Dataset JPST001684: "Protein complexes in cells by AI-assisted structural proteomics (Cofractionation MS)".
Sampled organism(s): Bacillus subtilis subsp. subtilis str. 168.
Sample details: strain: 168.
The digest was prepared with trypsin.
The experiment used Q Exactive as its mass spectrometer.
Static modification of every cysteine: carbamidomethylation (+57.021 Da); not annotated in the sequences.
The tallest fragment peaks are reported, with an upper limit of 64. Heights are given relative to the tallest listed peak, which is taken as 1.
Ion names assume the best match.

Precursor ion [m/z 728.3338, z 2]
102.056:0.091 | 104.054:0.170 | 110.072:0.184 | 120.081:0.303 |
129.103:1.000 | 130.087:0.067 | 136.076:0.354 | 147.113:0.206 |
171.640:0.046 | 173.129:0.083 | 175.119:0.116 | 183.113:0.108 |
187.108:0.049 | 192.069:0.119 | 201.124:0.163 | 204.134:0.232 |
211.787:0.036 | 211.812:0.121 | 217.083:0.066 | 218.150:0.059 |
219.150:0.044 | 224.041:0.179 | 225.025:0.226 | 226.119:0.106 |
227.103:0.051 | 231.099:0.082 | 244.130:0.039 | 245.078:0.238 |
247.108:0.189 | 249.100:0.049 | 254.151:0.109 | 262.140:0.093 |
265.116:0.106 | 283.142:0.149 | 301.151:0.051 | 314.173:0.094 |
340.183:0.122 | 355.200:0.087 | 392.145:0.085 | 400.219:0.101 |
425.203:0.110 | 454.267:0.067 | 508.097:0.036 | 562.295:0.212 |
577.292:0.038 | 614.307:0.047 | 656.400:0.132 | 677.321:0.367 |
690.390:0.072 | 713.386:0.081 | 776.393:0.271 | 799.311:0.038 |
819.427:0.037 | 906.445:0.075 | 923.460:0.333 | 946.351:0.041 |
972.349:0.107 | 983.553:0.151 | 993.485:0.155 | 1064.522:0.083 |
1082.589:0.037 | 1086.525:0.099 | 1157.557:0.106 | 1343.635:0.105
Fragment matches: Imm-E at 102.056, Imm-F at 120.081, y1 at 175.119, a2 at 217.083, b2 at 245.078, b3 at 392.145, y5 at 577.292, y6 at 690.390, y7 at 819.427, y8 at 906.445, y9 at 993.485, y10 at 1064.522
Candidate sequences: {"DEFASSEIETATR": "fairly confident"}
Molecular formula: C60H94N16O26 | Precursor error: +0.4 ppm | Intensity explained: 16% | Bond coverage: 8 of 12 | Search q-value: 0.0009 | From protein: Gluconokinase (gntK, P12011) | Protein positions: 308-320 | Precursor neutral mass: 1454.653 Da | Residues the ladder does not order: D1-E2, E9-T12